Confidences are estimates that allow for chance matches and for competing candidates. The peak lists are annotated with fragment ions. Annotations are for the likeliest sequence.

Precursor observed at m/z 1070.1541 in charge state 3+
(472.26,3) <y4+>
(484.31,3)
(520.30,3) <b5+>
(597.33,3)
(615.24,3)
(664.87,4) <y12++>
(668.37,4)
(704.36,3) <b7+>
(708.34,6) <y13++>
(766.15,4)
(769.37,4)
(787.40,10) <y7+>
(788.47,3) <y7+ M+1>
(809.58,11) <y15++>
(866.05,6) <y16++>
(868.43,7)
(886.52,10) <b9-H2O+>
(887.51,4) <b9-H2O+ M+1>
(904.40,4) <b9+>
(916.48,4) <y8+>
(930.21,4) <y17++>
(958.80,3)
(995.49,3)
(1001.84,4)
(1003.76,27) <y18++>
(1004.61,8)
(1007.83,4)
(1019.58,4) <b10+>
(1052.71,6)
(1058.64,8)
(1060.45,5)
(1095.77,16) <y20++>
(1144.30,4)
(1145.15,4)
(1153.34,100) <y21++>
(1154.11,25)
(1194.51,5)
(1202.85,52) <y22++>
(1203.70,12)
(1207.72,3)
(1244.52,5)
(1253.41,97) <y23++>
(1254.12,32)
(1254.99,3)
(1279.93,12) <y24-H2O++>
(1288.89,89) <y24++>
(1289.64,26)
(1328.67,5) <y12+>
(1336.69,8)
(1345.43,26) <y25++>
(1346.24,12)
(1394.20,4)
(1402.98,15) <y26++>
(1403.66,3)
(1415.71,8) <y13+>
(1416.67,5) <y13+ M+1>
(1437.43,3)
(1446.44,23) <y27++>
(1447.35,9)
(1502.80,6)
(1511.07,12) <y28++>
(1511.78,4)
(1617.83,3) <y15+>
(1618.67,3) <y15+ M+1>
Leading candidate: STESDLATVDAIFQISDSPESVEEGEMHGK
Confidence: 99%
Also possible: none found
Modified residues: none
Calculated mass: 3207.4401 Da
Error: +0.1 ppm
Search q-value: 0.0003
Precursor neutral mass: 3207.440 Da
Order not shown by the fragments: S1-T2, A11-I12, S16-D17, P19-V22, E24-E26, M27-K30

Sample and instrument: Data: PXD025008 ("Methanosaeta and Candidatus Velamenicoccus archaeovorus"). Sample conditions: run type: fraction series; organism: Methanosaeta and Candidatus Velamenicoccus archaeovorus (enrichment culture); material: cells; medium: methanogenic medium with limonene as carbon source; fraction: gel slice 02. The proteins were cleaved with trypsin. Tandem mass spectra were obtained on LTQ Orbitrap Velos by means of CID fragmentation. Fragments were measured at unit resolution, so match them within 0.5 m/z.